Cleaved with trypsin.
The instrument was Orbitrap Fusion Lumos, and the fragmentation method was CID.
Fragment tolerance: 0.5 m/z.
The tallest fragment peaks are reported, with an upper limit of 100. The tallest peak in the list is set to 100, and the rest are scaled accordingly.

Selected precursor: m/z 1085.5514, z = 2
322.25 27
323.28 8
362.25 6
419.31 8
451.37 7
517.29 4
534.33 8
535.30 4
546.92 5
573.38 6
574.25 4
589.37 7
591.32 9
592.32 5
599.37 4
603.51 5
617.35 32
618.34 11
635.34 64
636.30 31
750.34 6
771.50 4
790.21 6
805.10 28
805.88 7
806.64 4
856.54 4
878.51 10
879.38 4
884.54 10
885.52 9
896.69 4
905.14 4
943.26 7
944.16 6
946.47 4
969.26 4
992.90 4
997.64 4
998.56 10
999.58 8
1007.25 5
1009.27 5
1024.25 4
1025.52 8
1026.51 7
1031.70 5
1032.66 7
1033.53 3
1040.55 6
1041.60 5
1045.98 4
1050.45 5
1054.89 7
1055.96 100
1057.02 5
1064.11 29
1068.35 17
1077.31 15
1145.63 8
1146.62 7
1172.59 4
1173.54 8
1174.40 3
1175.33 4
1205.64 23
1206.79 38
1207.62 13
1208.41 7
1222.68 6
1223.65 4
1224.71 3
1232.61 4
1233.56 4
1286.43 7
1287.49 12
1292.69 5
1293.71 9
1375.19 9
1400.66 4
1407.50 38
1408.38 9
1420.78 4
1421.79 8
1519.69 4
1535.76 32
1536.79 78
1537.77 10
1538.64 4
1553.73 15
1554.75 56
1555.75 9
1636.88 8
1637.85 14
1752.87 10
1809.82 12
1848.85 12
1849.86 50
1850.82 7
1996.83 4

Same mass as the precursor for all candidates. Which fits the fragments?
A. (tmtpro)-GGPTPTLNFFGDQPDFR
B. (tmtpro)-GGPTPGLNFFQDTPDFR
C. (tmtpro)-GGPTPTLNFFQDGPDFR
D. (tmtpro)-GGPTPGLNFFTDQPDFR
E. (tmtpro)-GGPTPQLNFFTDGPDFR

Option B: (tmtpro)-GGPTPGLNFFQDTPDFR. Tally of matched b and y ions: 9 for A, 22 for B, 10 for C, 18 for D and 10 for E.

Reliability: 0.99
Fragment matches:
322.25 y2
534.33 y4
635.34 y5
750.34 y6
878.51 y7
1025.52 y8
1172.59 y9
1553.73 y13
362.25 b1
419.31 b2
617.35 b4
771.50 b6
884.54 b7
998.56 b8
1145.63 b9
1292.69 b10
1420.78 b11
1535.76 b12
1636.88 b13
1848.85 b15
517.29 y4-NH3
1637.85 y14-NH3
599.37 b4-H2O
589.37 a4
856.54 a7
1077.31 prec-NH3^2+
618.34 b4 isotope
636.30 y5 isotope
879.38 y7 isotope
999.58 b8 isotope
1146.62 b9 isotope